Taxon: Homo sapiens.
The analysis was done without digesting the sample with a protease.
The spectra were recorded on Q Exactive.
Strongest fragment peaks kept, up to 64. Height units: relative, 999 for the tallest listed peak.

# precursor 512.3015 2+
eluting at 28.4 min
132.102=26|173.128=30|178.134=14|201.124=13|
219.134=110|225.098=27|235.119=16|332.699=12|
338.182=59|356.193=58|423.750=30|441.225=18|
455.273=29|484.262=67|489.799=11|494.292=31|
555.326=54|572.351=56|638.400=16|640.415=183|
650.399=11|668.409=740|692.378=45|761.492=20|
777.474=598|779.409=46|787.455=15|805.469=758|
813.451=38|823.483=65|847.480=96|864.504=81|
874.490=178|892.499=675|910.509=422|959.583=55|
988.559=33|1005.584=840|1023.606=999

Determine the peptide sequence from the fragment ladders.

Precursor m/z 512.3015, charge 2+, neutral mass 1022.588 Da.

Series: y; read from: C-terminus; start: water plus a proton (19.018):
y1 132.102: +113.084 = L/I
y2 219.134: +87.032 = S
y3 356.193: +137.059 = H
y? 813.451: +457.258 = an unread stretch
y? 910.509: +97.058 = P
Mass difference, last y ion to MH+: 113.09 = L/I

The b series goes from the N-terminus, and its starting value is a proton (1.007):
b? 555.326: +554.319 = an unread stretch
b? 668.409: +113.083 = L/I
b? 805.469: +137.060 = H
b? 892.499: +87.030 = S
Delta (MH+ - H2O - last b): 113.09 = L/I

b 555.326 plus y 813.451 differs from the neutral mass plus two protons by 344.17 = an unread stretch

These steps get as far as LP<gap 344.17>LHSL, leaving the gaps open. Mass does not tell L from I, so L stands for either.

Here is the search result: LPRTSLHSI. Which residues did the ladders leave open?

RTS weighs 344.181, for the gap of 344.17.
The peptide's calculated mass is 1022.587 Da.

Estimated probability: 0.99
What each peak is:
y1+	132.102
y2-H2O+	201.124
y2+	219.134
internal HS	225.098
y3-H2O+	338.182
y3+	356.193
b5+	555.326
a6+	640.415
b6-H2O+	650.399
b6+	668.409
a7+	777.474
b7-H2O+	787.455
b7+	805.469
y7+	813.451
a8+	864.504
b8-H2O+	874.490
b8+	892.499
y8+	910.509